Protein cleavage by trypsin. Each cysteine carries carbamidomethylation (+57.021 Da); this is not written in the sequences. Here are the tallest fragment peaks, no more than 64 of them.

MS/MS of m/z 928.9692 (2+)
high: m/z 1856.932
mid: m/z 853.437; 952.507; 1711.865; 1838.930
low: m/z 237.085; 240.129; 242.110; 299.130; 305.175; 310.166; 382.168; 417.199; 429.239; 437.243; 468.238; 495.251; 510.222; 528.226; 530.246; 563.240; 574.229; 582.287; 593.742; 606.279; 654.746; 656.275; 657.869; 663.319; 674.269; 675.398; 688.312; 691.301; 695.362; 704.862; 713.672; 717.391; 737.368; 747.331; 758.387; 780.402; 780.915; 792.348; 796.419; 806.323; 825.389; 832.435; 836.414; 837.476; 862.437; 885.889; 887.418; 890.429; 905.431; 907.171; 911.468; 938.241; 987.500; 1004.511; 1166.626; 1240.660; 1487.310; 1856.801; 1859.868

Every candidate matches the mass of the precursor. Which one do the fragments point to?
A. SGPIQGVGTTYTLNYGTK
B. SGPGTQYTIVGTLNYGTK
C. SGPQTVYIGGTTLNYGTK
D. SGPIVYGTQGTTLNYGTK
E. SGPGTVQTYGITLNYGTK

Candidate B, SGPGTQYTIVGTLNYGTK. Counting the matched b and y ions gives 5 for A, 13 for B, 5 for C, 5 for D and 6 for E.

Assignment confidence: 0.99
Peak assignments: 242.110 [b3] | 299.130 [b4] | 305.175 [y3] | 382.168 [b5-H2O] | 468.238 [y4] | 510.222 [b6-H2O] | 582.287 [y5] | 674.269 [b7-NH3] | 691.301 [b7] | 695.362 [y6] | 792.348 [b8] | 796.419 [y7] | 836.414 [y8-NH3] | 853.437 [y8] | 887.418 [b9-H2O] | 905.431 [b9] | 952.507 [y9] | 1004.511 [b10] | 1166.626 [y11] | 1856.932 [prec]